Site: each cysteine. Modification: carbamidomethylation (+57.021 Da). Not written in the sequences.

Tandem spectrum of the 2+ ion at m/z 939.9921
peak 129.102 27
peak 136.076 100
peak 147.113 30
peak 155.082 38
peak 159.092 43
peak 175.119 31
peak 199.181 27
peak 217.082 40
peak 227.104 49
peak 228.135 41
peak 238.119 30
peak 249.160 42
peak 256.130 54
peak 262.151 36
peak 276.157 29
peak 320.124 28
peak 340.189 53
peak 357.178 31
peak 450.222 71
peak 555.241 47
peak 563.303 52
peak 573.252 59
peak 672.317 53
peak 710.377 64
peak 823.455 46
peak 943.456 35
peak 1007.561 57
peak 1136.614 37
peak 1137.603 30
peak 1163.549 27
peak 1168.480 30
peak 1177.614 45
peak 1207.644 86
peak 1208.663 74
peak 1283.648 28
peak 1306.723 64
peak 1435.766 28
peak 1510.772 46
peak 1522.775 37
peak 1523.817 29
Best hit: PGTTSEVAEAILFLSSEK
P(correct): 0.99
Next best: none
Modified residues: none | Calculated mass: 1877.9622 Da | Error: +3.9 ppm | Share of listed intensity explained: 58% | Bonds covered: 14 of 17 | Neutral mass: 1877.970 Da
What each peak is: 147.113 y1, 276.157 y2, 450.222 y4, 563.303 y5, 710.377 y6, 823.455 y7, 1007.561 y9, 1136.614 y10, 1207.644 y11, 1306.723 y12, 1435.766 y13, 1522.775 y14, 155.082 b2, 256.130 b3, 357.178 b4, 573.252 b6, 672.317 b7, 129.102 y1-H2O, 238.119 b3-H2O, 555.241 b6-H2O, 228.135 a3, 217.082 internal SE

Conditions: The runs appear to be proteomic (1 µg total) injections of what may be sand samples, possibly extracted with acetic acid. They fall into two groups (e1 and e2) with three runs each. Apparently 1 µg total protein injected on a Q Exactive with a 12 cm column at room temperature; acetic acid may have been used in extraction. Digestion: trypsin. The data were collected using HCD fragmentation.